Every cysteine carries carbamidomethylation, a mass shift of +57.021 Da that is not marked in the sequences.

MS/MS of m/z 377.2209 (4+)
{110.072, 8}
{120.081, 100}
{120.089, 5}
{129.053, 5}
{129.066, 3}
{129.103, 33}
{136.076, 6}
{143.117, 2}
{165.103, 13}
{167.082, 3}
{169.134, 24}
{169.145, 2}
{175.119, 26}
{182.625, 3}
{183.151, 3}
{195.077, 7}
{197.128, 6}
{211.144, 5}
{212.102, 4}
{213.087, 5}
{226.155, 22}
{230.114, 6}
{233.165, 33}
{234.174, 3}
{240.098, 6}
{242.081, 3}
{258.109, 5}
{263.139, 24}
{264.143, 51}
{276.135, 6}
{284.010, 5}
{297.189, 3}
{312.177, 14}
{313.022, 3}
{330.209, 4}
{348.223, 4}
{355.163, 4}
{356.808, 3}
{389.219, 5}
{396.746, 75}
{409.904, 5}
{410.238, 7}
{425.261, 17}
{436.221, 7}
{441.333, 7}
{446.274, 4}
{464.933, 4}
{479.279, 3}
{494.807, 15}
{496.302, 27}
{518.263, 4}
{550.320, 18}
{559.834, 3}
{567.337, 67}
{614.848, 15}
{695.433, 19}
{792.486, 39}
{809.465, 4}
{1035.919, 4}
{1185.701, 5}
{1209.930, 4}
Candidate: LFQEPVPKAALHR (confidence 99%)
PTMs: none; Chemical formula: C70H112N20O17; Calculated monoisotopic mass: 1504.8514 Da; Precursor error: +2.0 ppm; Intensity explained: 68%; Backbone bonds with an ion: 10 of 12; Neutral mass: 1504.854 Da
Annotation: 120.081 = immonium F, 396.746 = y7++, 567.337 = y5+, 792.486 = y7+, 233.165 = a2+, 496.302 = y4+, 175.119 = y1+, 169.134 = internal-PV-CO, 226.155 = internal-PK, 695.433 = y6+, 425.261 = y3+, 494.807 = y9++, 614.848 = y11-NH3++, 312.177 = y2+, 110.072 = immonium H, 197.128 = internal-PV, 276.135 = internal-FQ, 240.098 = internal-QE-H2O, 230.114 = internal-QE-CO, 258.109 = internal-QE, 389.219 = b3+, 330.209 = y9+++, 518.263 = b4+, 348.223 = y6++, 464.933 = y12+++, 355.163 = internal-QEP, 479.279 = y4-NH3+

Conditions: The specimen is from Homo sapiens. Digest: trypsin. Fragmentation method: HCD.